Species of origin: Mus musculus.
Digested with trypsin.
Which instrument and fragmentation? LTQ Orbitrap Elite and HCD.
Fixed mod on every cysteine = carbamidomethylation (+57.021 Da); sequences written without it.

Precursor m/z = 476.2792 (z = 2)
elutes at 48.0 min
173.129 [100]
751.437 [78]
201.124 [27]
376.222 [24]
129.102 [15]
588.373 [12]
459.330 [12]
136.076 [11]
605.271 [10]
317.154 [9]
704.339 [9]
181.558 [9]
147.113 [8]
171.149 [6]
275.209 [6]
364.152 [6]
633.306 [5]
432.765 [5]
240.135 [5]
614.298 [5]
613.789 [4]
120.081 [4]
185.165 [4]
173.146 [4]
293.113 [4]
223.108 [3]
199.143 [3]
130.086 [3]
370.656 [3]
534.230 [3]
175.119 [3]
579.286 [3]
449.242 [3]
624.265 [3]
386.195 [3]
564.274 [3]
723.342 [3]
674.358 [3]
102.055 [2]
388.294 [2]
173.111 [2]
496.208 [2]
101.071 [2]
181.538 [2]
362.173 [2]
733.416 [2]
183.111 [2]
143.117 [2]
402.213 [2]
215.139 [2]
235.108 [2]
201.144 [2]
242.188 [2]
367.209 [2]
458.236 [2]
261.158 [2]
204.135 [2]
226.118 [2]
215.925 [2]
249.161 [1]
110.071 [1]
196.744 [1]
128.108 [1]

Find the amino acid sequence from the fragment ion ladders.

Taking the precursor at m/z 476.2792 with its charge of 2+, we get a neutral mass of 950.544 Da.

The y series is read from the C-terminus and starts from water plus a proton (19.018):
y1 147.113: +128.095 = K
y2 275.209: +128.096 = K
y3 388.294: +113.085 = L/I
y4 459.330: +71.036 = A
y5 588.373: +129.043 = E
y6 751.437: +163.064 = Y
Step from the last y ion to MH+: 200.11 = a gap (could be L/I + S, or T + V, in either order)

These singly charged ions give only part of the sequence: {200.11}YEALKK. Any L could be I.

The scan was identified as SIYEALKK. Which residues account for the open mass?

SI weighs 200.116, for the gap of 200.11.
The whole peptide comes to 950.544 Da, against 950.544 measured.

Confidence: 0.99
Assigned peaks: y1 = 147.113, y2 = 275.209, y3 = 388.294, y4 = 459.330, y5 = 588.373, y6 = 751.437, y6^2+ = 376.222, y7^2+ = 432.765, b2 = 201.124, y1-H2O = 129.102, y1-NH3 = 130.086, b2-H2O = 183.111, a2 = 173.129, internal LK = 242.188, internal YE = 293.113, internal YEA = 364.152, imm(E) = 102.055, imm(Y) = 136.076